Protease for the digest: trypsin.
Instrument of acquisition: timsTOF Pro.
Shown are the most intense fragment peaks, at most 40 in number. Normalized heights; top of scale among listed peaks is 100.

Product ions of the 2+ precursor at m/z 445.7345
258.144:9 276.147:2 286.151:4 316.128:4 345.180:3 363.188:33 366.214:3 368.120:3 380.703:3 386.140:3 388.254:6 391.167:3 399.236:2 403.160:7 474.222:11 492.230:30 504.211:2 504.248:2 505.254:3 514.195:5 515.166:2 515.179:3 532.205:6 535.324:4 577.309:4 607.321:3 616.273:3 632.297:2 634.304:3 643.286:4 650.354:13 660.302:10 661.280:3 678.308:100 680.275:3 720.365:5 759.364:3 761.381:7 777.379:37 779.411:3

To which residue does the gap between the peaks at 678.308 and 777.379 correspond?
Taking the difference yields 99.071, in agreement with valine (V), residue mass 99.068.

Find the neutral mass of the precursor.
889.454 Da [(m/z − 1.00728) × 2].

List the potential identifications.
LVWESEK
Estimated confidence: confident

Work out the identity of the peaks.
363.188 → y3 +SEK
492.230 → y4 +E
678.308 → y5 +W
777.379 → y6 +V
399.236 → b3 +LVW
258.144 → y2-H2O
345.180 → y3-H2O
474.222 → y4-H2O
660.302 → y5-H2O
661.280 → y5-NH3
759.364 → y6-H2O
316.128 → WE internal
403.160 → WES internal
532.205 → WESE internal
Another precursor seems to contribute: LQDFIQK (2+, m/z 446.25): y3 388.254, b4 504.248, y4 535.324, y5 650.354